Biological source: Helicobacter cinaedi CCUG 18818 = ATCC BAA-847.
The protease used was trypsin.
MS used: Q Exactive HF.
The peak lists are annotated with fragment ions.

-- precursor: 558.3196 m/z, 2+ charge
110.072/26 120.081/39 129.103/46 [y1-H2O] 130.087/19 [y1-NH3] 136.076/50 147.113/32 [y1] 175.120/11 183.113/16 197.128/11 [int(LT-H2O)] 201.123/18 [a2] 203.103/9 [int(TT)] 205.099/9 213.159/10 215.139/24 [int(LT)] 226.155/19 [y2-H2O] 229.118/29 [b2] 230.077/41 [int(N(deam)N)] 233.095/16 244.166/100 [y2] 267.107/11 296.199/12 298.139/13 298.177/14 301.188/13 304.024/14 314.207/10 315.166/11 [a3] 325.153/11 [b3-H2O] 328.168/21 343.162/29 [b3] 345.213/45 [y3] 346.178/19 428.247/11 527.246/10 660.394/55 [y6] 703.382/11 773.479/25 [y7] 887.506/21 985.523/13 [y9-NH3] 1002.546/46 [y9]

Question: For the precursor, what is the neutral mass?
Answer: M = (m/z − 1.00728) × 2 = 1114.625 Da.

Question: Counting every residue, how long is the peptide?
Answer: The peptide has 10 residues.

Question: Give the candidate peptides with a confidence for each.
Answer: LN(deam)NLTTITPK
Assignment confidence: 0.99

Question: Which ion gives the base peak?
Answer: Peak at m/z 244.166, assigned y2: the last 2 residues (PK), charge 1+.

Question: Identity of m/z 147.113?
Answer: That peak, m/z 147.113, is y1: the last residue (K), charge 1+.

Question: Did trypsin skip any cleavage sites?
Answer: Missed cleavages: none.

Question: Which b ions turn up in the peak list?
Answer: b2 and b3.